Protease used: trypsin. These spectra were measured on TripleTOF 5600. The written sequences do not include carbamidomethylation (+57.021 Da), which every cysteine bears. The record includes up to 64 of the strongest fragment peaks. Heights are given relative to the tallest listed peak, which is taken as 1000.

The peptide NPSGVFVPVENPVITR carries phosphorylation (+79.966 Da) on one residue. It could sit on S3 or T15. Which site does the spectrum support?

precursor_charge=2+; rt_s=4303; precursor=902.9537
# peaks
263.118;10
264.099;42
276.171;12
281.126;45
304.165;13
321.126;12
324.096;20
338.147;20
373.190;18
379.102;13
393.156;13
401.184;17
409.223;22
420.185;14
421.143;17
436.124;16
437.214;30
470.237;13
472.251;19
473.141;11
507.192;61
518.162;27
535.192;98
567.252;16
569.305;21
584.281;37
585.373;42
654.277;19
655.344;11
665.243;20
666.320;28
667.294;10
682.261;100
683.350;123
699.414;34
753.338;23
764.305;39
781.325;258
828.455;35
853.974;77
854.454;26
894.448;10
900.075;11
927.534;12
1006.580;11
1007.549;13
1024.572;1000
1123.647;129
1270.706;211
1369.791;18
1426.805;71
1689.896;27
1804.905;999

Agreement with b7 at 781.325, y9 at 1024.572 and y11 at 1270.706 is found for S3 but not for T15. The residue carrying it is S3: NPS(+79.97)GVFVPVENPVITR.

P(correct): 0.99
Matched peaks: y2 276.17, y5 585.37, y6 699.41, y7 828.46, y8 927.53, y9 1024.57, y10 1123.65, y11 1270.71, y12 1369.79, y13 1426.81, b3 379.10, b4 436.12, b5 535.19, b6 682.26, b7 781.33, y9-H2O 1006.58, y9-NH3 1007.55, b3-H3PO4 281.13, b4-H3PO4 338.15, b5-H3PO4 437.21, b5-NH3 518.16, b6-H3PO4 584.28, b6-NH3 665.24, b7-H3PO4 683.35, b7-NH3 764.31, a7 753.34, parent-H3PO4 2+ 853.97, parent-NH3 2+ 894.45, parent 1804.91, int(GVF) 304.17, int(S(+79.97)GV) 324.10